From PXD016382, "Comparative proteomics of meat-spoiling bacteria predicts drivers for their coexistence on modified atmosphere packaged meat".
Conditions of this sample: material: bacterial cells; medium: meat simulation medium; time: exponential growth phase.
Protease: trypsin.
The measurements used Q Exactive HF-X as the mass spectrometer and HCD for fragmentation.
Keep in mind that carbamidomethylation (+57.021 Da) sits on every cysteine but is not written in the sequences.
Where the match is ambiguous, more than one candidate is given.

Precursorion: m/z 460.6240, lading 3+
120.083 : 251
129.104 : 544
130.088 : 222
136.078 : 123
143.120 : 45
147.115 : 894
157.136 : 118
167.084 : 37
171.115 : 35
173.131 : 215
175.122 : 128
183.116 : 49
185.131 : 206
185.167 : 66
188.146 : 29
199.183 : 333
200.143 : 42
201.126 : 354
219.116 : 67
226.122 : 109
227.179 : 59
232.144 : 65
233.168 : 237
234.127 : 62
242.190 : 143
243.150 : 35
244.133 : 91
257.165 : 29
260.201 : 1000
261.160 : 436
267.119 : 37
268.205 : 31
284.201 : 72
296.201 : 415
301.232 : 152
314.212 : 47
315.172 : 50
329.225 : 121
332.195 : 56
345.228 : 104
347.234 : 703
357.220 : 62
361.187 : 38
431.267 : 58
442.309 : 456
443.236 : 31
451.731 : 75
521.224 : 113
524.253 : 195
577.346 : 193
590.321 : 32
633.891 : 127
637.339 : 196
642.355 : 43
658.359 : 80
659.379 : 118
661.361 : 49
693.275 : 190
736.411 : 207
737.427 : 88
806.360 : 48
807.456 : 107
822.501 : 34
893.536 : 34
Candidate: LLERPQIVVANK - 99%
Molecular formula: C62H110N18O17 | Explained intensity: 30% | Cleavages seen: 6 of 11 | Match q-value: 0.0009
Fragment matches: 147.115 -> y1, 261.160 -> y2, 332.195 -> y3, 431.267 -> y4, 577.346 -> y10++, 633.891 -> y11++, 227.179 -> b2, 129.104 -> y1-H2O, 130.088 -> y1-NH3, 243.150 -> y2-H2O, 244.133 -> y2-NH3, 315.172 -> y3-NH3, 199.183 -> a2